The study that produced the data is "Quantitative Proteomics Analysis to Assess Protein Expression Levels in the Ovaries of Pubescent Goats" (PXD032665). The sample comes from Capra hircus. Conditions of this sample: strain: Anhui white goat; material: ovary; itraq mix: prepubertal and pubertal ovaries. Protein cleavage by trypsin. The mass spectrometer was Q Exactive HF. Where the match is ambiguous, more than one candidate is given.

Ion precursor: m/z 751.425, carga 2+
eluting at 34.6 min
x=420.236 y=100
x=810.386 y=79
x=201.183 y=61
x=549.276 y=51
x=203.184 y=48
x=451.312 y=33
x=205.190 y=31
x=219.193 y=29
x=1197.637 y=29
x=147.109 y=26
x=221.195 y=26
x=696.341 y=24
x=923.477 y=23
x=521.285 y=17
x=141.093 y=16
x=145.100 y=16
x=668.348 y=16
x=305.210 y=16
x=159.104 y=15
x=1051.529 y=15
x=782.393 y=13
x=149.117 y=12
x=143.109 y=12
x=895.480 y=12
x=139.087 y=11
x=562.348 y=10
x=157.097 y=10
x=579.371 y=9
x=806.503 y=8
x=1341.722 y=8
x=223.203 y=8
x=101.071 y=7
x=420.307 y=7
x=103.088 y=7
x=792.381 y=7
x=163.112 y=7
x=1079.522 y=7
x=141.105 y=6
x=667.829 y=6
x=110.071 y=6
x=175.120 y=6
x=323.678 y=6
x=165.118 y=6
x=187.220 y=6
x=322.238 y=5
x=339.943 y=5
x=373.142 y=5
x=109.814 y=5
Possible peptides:
- [+304.2054]-DEFNLQK[+304.2054] [98%]
PTMs: an iTRAQ 8-plex tag on the N-terminus and an iTRAQ 8-plex tag on K7 | Formula: C53[13C]14H108N16[15N]2O20 | Matched intensity: 49% | Cleavages seen: 6 of 6 | Measured neutral mass: 1500.835 Da | Order taken from the database: none
Peak identities: 101.07: imm(Q), 305.21: intact tag, 420.24: b1, 451.31: y1, 521.29: a2, 549.28: b2, 562.35: y2-NH3, 579.37: y2, 668.35: a3, 696.34: b3, 782.39: a4, 792.38: b4-H2O, 806.50: y4, 810.39: b4, 895.48: a5, 923.48: b5, 1051.53: b6